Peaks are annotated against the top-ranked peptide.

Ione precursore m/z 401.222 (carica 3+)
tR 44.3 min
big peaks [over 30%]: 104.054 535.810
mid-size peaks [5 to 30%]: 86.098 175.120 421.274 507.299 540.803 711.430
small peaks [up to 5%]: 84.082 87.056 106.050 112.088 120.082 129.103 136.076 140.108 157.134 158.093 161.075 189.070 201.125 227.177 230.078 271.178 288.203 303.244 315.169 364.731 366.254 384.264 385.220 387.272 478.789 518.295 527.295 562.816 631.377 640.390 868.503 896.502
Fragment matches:
| m/z | ion |
|---|---|
| 86.098 | imm. L/I |
| 87.056 | imm. N |
| 104.054 | imm. M |
| 112.088 | imm. R-NH3 |
| 158.093 | y1-NH3+ |
| 161.075 | a2+ |
| 175.120 | y1+ |
| 189.070 | b2+ |
| 230.078 | internal GGD |
| 271.178 | y2-NH3+ |
| 288.203 | y2+ |
| 364.731 | y6++ |
| 387.272 | y3+ |
| 421.274 | y7++ |
| 478.789 | y8++ |
| 507.299 | y9++ |
| 527.295 | y10-NH3++ |
| 535.810 | y10++ |
| 640.390 | y5-NH3+ |
| 711.430 | y6-NH3+ |
Proposed sequence: MGGDIANRVLR [0.99]
Elemental formula: C49H88N18O15S; Calculated mass: 1200.6397 Da; Protein: Proliferation-associated protein 2G4 (PA2G4, Q9UQ80); Residues: 23-33; Protein's organism: Homo sapiens; Precursor neutral mass: 1200.644 Da; Order taken from the database: A6-R8

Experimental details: Derived from Homo sapiens. Proteolytic enzyme: trypsin. Mass spectrometer: Q Exactive HF. Fragmentation method: HCD.